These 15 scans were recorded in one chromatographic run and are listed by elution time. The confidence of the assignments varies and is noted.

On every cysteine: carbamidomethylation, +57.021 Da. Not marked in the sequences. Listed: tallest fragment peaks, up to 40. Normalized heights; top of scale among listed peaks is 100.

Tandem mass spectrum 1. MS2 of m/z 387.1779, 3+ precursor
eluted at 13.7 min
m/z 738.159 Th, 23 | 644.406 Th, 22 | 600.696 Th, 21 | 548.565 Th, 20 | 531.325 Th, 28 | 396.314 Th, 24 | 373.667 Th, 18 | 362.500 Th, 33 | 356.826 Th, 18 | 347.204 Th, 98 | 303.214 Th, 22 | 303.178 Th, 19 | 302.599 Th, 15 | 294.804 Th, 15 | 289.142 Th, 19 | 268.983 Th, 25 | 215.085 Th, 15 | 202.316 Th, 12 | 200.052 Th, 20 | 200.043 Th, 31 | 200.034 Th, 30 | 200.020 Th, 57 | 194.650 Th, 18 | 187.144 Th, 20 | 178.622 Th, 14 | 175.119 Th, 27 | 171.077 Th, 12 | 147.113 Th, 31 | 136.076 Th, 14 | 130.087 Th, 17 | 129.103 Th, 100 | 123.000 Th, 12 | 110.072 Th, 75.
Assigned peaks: no ion series assigned
Call: no peptide assigned

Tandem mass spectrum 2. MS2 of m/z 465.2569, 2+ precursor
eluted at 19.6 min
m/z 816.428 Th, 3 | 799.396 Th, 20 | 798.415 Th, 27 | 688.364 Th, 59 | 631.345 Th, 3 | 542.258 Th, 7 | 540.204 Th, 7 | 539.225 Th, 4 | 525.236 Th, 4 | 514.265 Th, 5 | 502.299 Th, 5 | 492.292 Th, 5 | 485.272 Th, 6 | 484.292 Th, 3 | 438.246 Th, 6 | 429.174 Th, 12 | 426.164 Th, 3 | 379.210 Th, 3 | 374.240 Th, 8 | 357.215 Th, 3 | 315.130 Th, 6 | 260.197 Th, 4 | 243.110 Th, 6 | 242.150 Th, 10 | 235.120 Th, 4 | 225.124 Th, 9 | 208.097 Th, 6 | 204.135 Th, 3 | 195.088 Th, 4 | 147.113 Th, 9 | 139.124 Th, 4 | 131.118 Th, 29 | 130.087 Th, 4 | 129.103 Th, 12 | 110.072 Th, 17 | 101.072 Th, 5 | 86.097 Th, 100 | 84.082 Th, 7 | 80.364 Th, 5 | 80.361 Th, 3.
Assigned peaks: no ion series assigned
Call: unknown

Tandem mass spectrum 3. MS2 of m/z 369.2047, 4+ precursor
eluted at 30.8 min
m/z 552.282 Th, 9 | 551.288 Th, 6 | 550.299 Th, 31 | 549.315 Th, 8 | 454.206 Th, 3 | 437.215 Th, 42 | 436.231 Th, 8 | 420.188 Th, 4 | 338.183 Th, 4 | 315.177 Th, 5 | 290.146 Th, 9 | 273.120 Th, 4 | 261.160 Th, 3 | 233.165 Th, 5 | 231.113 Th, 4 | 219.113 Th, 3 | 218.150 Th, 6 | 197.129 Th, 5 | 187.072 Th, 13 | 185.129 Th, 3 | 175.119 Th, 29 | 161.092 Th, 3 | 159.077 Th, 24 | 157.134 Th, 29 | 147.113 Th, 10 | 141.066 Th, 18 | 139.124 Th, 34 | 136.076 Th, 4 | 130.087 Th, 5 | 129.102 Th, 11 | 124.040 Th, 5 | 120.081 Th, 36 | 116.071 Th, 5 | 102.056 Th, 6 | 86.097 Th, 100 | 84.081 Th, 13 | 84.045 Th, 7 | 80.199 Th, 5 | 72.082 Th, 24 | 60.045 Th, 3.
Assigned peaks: no ion series assigned
Call: not identified

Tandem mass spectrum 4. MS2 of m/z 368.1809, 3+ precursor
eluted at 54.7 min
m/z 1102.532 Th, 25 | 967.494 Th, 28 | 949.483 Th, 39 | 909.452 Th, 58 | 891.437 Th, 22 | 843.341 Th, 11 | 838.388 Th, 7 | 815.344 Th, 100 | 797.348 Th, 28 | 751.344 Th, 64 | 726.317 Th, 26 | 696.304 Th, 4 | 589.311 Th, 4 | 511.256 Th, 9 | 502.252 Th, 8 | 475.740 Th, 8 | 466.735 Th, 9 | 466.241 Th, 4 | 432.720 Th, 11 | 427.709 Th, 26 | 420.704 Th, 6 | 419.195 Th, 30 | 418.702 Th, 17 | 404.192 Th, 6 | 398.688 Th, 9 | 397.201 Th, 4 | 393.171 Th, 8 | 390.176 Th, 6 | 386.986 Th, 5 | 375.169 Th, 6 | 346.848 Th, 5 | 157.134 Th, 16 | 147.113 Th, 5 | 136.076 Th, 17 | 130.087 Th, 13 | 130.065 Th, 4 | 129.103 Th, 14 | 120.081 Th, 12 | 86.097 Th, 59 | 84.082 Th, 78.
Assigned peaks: no ion series assigned
Call: unassigned

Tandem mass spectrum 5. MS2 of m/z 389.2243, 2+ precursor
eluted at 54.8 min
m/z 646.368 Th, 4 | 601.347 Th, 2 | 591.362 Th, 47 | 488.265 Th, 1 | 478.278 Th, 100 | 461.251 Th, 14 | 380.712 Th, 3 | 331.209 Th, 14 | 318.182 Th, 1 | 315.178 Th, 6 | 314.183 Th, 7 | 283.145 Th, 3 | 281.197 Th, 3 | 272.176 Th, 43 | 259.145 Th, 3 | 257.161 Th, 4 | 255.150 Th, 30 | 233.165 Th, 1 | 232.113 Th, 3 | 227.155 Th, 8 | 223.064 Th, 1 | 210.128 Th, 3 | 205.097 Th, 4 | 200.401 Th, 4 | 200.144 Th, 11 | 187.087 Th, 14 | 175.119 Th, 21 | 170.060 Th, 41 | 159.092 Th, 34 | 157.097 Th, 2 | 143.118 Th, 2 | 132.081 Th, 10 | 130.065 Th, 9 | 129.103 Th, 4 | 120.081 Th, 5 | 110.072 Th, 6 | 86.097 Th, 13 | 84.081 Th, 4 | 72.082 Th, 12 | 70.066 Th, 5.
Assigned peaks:
y1 +R	175.12
y3 +GV	331.21
y4 +F	478.28
y2-NH3	257.16
y3-NH3	314.18
y4-NH3	461.25
b3-NH3	283.15
a3	272.18
precursor-NH3++	380.71
int(GV-CO)	129.10
int(GV)	157.10
int(FG)	205.10
immonium V	72.08
immonium K-NH3	84.08
immonium F	120.08
Call: GKNFGVR (0.30) / anything else (0.70)

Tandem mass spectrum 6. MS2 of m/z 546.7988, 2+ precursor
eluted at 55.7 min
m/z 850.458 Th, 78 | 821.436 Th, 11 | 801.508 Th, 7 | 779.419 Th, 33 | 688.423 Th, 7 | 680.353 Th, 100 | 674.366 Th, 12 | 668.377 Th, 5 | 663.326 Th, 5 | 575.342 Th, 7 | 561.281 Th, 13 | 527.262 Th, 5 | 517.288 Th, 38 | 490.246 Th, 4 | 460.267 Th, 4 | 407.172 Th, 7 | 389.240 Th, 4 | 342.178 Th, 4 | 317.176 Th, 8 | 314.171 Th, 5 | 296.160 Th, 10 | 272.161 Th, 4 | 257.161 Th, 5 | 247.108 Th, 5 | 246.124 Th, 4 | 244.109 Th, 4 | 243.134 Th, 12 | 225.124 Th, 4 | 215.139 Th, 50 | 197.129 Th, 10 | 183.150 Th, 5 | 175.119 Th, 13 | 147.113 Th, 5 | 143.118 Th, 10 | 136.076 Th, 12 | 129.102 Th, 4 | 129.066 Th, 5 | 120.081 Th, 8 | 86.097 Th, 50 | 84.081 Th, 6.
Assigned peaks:
y1 +R	175.12
y3 +WV	460.27
y4 +G	517.29
y5 +Y	680.35
y6 +V	779.42
y7 +A	850.46
b2 +EI	243.13
b3 +A	314.17
y2-NH3	257.16
y5-NH3	663.33
b2-H2O	225.12
b3-H2O	296.16
a2	215.14
int(GW)	244.11
int(YGW)	407.17
immonium L/I	86.10
immonium Y	136.08
Call: EIAVYGWVR (0.95)
Modifications: none
Error: +6.1 ppm
Likely interfering peptide: TGLFIAMPSR, charge 2, m/z 546.80; its peaks: b3 272.16, y4 490.25, y5 561.28, y6 674.37, y7 821.44

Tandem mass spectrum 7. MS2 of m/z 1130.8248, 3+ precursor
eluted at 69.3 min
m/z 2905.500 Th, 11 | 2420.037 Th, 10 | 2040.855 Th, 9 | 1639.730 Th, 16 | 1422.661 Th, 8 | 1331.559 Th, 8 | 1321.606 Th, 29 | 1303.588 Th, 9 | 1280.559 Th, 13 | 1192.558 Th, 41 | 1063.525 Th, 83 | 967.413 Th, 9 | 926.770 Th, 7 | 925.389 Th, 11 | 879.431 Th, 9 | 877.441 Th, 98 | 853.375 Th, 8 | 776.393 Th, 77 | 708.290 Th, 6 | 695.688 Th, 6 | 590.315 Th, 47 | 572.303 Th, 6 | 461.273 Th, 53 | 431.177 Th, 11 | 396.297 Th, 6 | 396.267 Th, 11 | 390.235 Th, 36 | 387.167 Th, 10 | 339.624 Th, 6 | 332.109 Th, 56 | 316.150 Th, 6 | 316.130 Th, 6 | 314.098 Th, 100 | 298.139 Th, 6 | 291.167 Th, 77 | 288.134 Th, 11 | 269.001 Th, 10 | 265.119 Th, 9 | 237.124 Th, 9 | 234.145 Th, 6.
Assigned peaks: no ion series assigned
Call: no peptide assigned

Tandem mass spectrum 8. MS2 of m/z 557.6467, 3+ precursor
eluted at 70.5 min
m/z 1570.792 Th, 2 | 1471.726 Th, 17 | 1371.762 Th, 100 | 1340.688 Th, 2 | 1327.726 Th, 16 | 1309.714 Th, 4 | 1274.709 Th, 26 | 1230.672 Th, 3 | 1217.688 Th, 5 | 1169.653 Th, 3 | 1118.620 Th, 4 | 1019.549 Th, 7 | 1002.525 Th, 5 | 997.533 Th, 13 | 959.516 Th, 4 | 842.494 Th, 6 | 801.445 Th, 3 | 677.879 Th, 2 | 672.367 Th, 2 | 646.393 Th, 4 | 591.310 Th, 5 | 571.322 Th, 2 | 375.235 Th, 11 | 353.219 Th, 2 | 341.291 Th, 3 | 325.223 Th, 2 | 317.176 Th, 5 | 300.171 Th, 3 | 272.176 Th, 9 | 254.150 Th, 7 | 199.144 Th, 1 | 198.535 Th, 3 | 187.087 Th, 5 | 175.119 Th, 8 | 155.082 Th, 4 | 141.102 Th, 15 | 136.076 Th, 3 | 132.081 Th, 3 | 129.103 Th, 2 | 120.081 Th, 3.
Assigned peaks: no ion series assigned
Call: no peptide assigned

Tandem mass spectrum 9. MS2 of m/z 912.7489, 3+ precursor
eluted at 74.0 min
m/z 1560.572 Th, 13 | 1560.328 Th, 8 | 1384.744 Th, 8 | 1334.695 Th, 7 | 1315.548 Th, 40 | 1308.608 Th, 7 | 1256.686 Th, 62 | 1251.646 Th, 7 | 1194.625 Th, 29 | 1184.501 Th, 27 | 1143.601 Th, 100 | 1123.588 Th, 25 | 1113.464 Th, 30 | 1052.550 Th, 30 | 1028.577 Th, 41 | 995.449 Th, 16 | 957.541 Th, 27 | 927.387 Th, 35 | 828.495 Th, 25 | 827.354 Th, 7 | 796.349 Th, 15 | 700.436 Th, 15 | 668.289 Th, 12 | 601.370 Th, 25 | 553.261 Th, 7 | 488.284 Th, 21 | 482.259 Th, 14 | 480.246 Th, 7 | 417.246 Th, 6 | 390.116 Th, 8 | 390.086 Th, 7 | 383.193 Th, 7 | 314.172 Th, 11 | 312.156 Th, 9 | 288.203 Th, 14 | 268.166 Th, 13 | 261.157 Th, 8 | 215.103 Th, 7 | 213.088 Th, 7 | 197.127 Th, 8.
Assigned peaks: no ion series assigned
Call: unidentified
Part of the spectrum fits: APVAGSIHFTAAAGTQIDAEQVLAEIR, charge 3, m/z 912.82; its peaks: b3 268.17, y2 288.20, y3 417.25, y4 488.28, y5 601.37, y6 700.44, y7 828.50, y8 957.54, y9 1028.58, b11 1052.55, b12 1123.59, y10 1143.60, b13 1194.63, b14 1251.65, y11 1256.69, y12 1384.74

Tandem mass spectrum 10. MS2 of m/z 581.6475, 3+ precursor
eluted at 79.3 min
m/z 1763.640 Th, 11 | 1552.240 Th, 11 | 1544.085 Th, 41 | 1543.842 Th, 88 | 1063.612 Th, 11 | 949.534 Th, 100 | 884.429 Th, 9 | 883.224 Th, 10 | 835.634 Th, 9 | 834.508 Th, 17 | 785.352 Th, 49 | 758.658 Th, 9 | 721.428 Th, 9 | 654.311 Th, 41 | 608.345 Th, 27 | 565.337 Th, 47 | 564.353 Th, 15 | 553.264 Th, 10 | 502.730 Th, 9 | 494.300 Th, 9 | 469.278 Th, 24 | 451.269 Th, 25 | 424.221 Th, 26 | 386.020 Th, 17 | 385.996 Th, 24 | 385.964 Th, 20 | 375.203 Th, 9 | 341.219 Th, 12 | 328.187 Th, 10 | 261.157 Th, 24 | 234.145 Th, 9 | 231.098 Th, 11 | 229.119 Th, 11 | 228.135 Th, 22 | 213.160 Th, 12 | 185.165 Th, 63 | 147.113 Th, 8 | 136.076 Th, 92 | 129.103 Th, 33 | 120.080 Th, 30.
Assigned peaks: no ion series assigned
Call: none found
Part of the spectrum fits: QLLNILYVMTEYNK, charge 3, m/z 581.31; its peaks: y1 147.11, y2 261.16, y3 424.22, b4 469.28, y4 553.26, y5 654.31, y6 785.35

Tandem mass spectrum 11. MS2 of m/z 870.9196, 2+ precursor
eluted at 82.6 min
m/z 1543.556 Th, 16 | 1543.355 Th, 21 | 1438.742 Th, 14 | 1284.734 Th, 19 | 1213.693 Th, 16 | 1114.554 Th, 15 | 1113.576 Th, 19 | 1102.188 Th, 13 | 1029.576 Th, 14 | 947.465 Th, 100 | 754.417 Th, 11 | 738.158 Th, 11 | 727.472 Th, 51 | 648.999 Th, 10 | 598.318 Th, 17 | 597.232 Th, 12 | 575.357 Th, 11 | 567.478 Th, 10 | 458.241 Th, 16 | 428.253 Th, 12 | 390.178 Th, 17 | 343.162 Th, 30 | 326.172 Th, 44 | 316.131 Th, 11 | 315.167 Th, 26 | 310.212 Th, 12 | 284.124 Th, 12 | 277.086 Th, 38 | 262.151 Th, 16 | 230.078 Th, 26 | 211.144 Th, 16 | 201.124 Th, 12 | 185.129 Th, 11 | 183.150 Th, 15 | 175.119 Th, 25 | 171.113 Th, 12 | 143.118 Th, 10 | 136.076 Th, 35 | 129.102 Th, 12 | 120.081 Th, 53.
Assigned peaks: no ion series assigned
Call: no confident match

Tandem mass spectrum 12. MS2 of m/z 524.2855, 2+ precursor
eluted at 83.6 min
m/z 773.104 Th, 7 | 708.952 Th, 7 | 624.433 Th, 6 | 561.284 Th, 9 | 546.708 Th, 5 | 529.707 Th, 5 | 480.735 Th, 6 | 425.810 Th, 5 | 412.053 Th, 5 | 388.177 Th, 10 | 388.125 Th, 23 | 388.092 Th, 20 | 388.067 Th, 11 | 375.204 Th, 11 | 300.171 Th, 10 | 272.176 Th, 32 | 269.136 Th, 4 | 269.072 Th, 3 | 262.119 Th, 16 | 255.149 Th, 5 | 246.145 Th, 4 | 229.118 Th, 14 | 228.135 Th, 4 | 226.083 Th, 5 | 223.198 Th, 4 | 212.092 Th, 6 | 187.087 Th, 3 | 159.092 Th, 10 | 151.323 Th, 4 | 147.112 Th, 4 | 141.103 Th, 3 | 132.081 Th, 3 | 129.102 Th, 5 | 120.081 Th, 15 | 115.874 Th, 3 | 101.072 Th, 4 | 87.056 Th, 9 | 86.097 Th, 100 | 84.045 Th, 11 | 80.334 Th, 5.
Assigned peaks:
y2 +NI	246.15
b2 +WI	300.17
b4 +FN	561.28
y2-H2O	228.14
y2-NH3	229.12
a2	272.18
int(FN)	262.12
int(IFN)	375.20
immonium Q-NH3	84.05
immonium L/I	86.10
immonium N	87.06
immonium Q	101.07
immonium F	120.08
immonium W	159.09
Call: WIFNLQNI (0.45) / anything else (0.55)

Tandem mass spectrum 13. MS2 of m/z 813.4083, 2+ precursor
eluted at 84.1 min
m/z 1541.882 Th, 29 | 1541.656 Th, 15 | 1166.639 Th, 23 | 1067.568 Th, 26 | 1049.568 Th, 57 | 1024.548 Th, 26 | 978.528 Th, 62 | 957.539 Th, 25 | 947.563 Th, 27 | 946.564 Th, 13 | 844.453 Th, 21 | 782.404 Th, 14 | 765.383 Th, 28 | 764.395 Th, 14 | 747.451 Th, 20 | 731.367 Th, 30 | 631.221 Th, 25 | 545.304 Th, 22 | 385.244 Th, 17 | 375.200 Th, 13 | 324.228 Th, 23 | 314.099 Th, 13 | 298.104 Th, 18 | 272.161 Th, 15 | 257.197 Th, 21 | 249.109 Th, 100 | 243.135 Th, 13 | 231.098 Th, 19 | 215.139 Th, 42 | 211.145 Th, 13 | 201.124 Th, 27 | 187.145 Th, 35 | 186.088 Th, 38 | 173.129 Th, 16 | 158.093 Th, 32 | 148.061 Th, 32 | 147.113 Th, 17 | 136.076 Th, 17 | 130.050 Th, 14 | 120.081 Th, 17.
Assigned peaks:
y1 +K	147.11
y8	946.56
b3-H2O	314.10
immonium F	120.08
Call: DSESNFSILMEIIK (0.60) / anything else (0.40)

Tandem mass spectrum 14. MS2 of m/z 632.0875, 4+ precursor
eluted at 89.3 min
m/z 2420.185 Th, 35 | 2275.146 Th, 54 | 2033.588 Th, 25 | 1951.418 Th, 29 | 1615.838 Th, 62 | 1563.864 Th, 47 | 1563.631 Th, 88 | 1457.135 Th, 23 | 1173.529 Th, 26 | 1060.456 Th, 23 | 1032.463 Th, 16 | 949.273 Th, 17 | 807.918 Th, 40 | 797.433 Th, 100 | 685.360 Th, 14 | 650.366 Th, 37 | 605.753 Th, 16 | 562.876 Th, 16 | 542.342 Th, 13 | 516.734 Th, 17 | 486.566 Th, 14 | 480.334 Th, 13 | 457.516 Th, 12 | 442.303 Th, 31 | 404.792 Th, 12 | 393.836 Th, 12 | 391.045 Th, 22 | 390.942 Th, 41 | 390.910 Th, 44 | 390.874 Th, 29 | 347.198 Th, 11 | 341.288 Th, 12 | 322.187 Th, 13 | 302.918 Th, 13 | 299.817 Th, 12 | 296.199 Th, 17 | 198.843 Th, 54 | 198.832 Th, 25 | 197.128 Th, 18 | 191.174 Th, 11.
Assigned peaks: no ion series assigned
Call: no peptide assigned

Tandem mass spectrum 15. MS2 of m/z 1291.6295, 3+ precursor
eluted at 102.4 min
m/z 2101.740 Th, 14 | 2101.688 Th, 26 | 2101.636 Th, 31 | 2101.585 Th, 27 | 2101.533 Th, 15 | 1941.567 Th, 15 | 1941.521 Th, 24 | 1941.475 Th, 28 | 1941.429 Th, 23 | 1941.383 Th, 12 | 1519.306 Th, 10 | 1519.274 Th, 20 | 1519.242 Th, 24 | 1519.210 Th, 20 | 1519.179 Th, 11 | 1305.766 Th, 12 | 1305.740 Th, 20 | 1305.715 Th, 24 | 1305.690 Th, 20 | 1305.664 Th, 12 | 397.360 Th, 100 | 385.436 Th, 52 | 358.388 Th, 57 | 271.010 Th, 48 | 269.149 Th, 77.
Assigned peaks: no ion series assigned
Call: no peptide assigned

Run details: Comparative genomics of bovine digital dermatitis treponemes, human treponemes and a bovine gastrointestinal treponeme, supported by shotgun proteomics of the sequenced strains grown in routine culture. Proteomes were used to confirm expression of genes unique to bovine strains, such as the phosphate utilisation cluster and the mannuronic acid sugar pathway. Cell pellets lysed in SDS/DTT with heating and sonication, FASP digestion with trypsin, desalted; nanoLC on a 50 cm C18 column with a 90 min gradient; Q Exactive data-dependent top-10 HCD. Experimental condition: organism: Treponema phagedenis; material: cell pellet. Proteins were subjected to digestion with trypsin. Run on Q Exactive.